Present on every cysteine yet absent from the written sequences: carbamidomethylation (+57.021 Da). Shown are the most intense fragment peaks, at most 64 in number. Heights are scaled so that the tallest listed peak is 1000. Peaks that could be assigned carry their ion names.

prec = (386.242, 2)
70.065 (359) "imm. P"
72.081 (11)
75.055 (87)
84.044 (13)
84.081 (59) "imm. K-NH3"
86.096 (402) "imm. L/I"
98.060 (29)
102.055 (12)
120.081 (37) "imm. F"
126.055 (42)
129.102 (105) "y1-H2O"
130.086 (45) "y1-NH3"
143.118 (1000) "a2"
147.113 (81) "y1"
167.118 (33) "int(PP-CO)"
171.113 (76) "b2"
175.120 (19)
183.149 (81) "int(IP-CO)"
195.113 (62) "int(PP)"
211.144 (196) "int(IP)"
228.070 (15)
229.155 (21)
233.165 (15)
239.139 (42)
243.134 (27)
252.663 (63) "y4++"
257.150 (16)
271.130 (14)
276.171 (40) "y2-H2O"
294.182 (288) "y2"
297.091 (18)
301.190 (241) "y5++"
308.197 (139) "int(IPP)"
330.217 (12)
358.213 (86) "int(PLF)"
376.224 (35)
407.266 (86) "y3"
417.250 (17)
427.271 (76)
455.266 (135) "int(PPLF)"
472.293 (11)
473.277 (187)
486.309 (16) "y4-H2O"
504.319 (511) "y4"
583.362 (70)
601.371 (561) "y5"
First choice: GIPPLFK
ID confidence: 0.99
PTMs: none; Monoisotopic mass: 770.4691 Da; Bonds covered: 5 of 6; From protein: Thioredoxin domain-containing protein (TGME49_204480, S8F2N8); Organism: Toxoplasma gondii; Precursor neutral mass: 770.469 Da; Order not shown by the fragments: G1-I2

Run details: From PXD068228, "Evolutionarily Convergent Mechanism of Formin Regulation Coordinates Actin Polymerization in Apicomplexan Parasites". Taxon: Toxoplasma gondii ME49. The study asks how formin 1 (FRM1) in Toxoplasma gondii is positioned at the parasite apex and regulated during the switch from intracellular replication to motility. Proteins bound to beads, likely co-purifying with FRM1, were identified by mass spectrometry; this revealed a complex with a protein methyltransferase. Sample conditions: strain: ME49; extract: in-gel tryptic digest. Proteolytic enzyme: trypsin. MS used: Orbitrap Eclipse.